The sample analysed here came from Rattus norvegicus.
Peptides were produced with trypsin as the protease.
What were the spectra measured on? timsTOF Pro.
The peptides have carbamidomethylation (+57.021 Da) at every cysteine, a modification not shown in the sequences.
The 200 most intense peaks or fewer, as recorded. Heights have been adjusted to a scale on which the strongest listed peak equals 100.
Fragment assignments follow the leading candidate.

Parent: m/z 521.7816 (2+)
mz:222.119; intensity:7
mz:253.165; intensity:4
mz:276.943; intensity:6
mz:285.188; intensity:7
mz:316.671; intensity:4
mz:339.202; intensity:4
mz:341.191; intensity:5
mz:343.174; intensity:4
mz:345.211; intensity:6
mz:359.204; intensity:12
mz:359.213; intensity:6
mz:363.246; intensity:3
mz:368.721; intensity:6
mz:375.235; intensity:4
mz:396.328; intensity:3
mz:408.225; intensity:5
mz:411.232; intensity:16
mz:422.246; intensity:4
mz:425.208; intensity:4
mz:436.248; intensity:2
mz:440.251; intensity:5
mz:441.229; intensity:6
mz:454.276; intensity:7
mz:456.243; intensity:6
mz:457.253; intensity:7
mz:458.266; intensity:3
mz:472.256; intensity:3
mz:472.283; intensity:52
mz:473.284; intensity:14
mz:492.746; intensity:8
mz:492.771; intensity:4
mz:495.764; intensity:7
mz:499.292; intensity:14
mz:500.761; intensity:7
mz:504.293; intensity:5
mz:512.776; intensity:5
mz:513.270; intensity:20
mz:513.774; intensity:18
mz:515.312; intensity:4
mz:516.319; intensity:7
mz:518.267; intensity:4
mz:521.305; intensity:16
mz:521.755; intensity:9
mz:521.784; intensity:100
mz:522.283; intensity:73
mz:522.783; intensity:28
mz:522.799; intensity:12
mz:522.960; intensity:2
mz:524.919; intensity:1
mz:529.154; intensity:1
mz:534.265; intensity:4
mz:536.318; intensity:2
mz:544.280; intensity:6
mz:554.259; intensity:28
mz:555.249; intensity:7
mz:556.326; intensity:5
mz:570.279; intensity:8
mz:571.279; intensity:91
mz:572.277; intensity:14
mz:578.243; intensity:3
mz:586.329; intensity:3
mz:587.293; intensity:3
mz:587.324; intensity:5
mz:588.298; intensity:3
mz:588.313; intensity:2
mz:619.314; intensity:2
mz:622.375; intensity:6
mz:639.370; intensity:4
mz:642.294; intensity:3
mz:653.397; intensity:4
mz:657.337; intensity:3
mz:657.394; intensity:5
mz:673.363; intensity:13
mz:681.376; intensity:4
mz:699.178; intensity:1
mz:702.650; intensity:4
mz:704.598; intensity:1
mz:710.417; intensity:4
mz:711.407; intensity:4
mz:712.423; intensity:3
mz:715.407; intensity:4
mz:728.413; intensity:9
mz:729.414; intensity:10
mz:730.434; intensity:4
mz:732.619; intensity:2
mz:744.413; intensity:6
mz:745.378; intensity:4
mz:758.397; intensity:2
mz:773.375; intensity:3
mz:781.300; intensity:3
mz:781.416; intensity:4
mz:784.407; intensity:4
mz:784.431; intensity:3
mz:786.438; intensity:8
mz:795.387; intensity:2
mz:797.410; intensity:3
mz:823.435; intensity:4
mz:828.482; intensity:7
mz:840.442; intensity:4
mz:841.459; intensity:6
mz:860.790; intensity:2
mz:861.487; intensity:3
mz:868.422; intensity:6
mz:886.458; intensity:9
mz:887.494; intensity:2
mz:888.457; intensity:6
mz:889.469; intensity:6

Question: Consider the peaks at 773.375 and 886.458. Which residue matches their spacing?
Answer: The peaks are 113.083 apart, matching leucine or isoleucine (L/I) with residue mass 113.084.

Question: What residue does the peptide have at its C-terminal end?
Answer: The residue is arginine (R).

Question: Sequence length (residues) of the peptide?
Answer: 9 residues long.

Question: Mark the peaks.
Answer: y3 375.24 | y4 472.28 | y7 773.38 | y8 886.46 | b5 571.28 | b7 781.42 | y4-H2O 454.28 | y5-NH3 570.28 | b2-NH3 253.17 | b5-NH3 554.26 | prec-H2O²⁺ 512.78 | prec-NH3²⁺ 513.27 | prec²⁺ 521.78 | y4 13C 473.28 | prec-NH3²⁺ 13C 513.77 | prec²⁺ 13C 522.28 | prec²⁺ 13C2 522.78 | b5 13C 572.28

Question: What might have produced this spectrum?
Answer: RLGEDPLSR
Certainty: very high, 98%

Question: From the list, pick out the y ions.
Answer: y3, y4, y7 and y8.

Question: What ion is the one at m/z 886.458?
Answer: m/z 886.458 is assigned as y8, that is, the last 8 residues (LGEDPLSR), charge 1+.